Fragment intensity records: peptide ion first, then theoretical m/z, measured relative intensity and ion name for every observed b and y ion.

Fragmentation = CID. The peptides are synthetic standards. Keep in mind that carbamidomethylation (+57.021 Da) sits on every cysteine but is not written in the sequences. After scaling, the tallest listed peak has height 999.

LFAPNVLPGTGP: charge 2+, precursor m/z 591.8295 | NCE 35
```text
173.092|11 [y(2)]
261.160|31 [b(2)]
274.140|1 [y(3)]
331.161|11 [y(4)]
332.197|16 [b(3)]
428.214|399 [y(5)]
429.250|47 [b(4)]
541.298|999 [y(6)]
543.293|44 [b(5)]
640.366|17 [y(7)]
642.361|999 [b(6)]
755.445|413 [b(7)]
851.462|51 [y(9)]
852.498|34 [b(8)]
909.519|3 [b(9)]
922.499|16 [y(10)]
1010.567|14 [b(10)]
1067.588|81 [b(11)]
1069.568|3 [y(11)]
```

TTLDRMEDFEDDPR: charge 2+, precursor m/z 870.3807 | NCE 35
```text
272.172|287 [y(2)]
316.187|1 [b(3)]
387.199|13 [y(3)]
424.203|1 [b(7)^2]
431.214|1 [b(4)]
447.185|6 [y(7)^2]
502.226|6 [y(4)]
511.707|1 [y(8)^2]
555.250|3 [b(9)^2]
577.227|1 [y(9)^2]
587.315|4 [b(5)]
631.268|2 [y(5)]
655.278|33 [y(10)^2]
677.285|12 [b(11)^2]
712.791|1 [y(11)^2]
718.355|5 [b(6)]
734.798|2 [b(12)^2]
769.333|4 [y(12)^2]
778.337|120 [y(6)]
783.325|11 [b(13)^2]
819.857|1 [y(13)^2]
847.398|28 [b(7)]
893.364|13 [y(7)]
962.425|182 [b(8)]
1022.406|1 [y(8)]
1109.493|3 [b(9)]
1153.447|8 [y(9)]
1238.536|20 [b(10)]
1309.548|5 [y(10)]
1353.563|91 [b(11)]
1424.575|18 [y(11)]
1468.590|999 [b(12)]
1537.659|1 [y(12)]
1565.642|3 [b(13)]
```

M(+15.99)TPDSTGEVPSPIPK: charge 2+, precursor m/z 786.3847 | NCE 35
```text
244.166|98 [y(2)]
249.090|45 [b(2)]
346.143|1 [b(3)]
357.250|4 [y(3)]
369.231|1 [y(7)^2]
433.753|2 [y(8)^2]
454.302|57 [y(4)]
461.170|22 [b(4)]
462.263|3 [y(9)^2]
541.334|18 [y(5)]
548.202|15 [b(5)]
556.303|1 [y(11)^2]
638.387|617 [y(6)]
649.250|18 [b(6)]
662.343|999 [y(13)^2]
706.271|8 [b(7)]
712.867|16 [y(14)^2]
737.456|98 [y(7)]
835.314|35 [b(8)]
866.498|28 [y(8)]
923.520|150 [y(9)]
934.382|257 [b(9)]
1024.567|62 [y(10)]
1031.435|6 [b(10)]
1111.599|48 [y(11)]
1118.467|35 [b(11)]
1215.520|4 [b(12)]
1226.626|13 [y(12)]
1323.679|220 [y(13)]
1328.604|215 [b(13)]
1424.727|2 [y(14)]
1425.657|4 [b(14)]
```

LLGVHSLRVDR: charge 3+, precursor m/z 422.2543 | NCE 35
```text
175.119|18 [y(1)]
195.111|1 [y(3)^2]
227.175|97 [b(2)]
273.161|1 [y(4)^2]
284.197|11 [b(3)]
290.146|2 [y(2)]
304.182|1 [b(6)^2]
329.703|8 [y(5)^2]
373.219|23 [y(6)^2]
383.265|12 [b(4)]
389.214|4 [y(3)]
438.774|3 [b(8)^2]
441.749|105 [y(7)^2]
488.309|3 [b(9)^2]
491.283|32 [y(8)^2]
519.794|999 [y(9)^2]
520.324|678 [b(5)]
545.822|25 [b(10)^2]
576.336|118 [y(10)^2]
607.356|2 [b(6)]
658.399|2 [y(5)]
745.432|2 [y(6)]
882.490|1 [y(7)]
981.559|1 [y(8)]
```

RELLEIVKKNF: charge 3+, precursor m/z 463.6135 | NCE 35
```text
143.579|1 [b(2)^2]
204.616|1 [y(3)^2]
268.663|11 [y(4)^2]
286.151|1 [b(2)]
374.739|16 [y(6)^2]
408.224|129 [y(3)]
427.261|7 [b(7)^2]
491.308|16 [b(8)^2]
495.803|23 [y(8)^2]
512.319|489 [b(4)]
536.319|414 [y(4)]
612.377|185 [b(10)^2]
635.388|360 [y(5)]
641.362|999 [b(5)]
748.472|112 [y(6)]
754.446|286 [b(6)]
853.514|118 [b(7)]
877.514|28 [y(7)]
981.609|80 [b(8)]
990.598|2 [y(8)]
1103.682|1 [y(9)]
1109.704|1 [b(9)]
1232.725|1 [y(10)]
```